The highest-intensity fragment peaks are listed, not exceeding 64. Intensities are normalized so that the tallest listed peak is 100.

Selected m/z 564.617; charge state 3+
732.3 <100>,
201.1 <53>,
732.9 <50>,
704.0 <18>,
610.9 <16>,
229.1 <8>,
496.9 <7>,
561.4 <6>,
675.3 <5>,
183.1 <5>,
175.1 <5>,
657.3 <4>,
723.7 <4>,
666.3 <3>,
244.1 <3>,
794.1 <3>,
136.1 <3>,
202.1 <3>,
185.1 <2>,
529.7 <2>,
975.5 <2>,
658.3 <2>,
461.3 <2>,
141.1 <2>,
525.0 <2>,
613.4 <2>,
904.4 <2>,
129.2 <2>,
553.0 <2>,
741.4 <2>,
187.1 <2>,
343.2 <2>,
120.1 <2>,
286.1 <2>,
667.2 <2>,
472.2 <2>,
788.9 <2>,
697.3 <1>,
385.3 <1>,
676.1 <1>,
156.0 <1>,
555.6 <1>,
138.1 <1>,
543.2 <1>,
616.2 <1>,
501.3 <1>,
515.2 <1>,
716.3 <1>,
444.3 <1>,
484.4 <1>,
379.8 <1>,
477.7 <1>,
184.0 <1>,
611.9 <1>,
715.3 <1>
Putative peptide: DLGGEVEAYQEVARR, 99%
Chemical formula: C71H114N22O26
Calculated monoisotopic mass: 1690.8275 Da
Intensity explained: 65%
Bond coverage: 8 of 14
Neutral mass: 1690.829 Da
Marked peaks:
mz,ion
136.1,imm(Y)
175.1,y1
201.1,a2
229.1,b2
461.3,y7^2
496.9,y8^2
561.4,y9^2
610.9,y10^2
666.3,y11-H2O^2
675.3,y11^2
704.0,y12^2
732.3,y13^2
975.5,y8-NH3

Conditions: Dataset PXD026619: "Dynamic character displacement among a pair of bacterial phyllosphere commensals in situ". The study covers Rhizobium sp. Leaf68 and Sphingomonas sp. Leaf257. Enzyme: trypsin. The spectra come from Orbitrap Fusion, and fragmentation was by HCD. Low-resolution MS/MS; allow 0.5 m/z on fragment masses.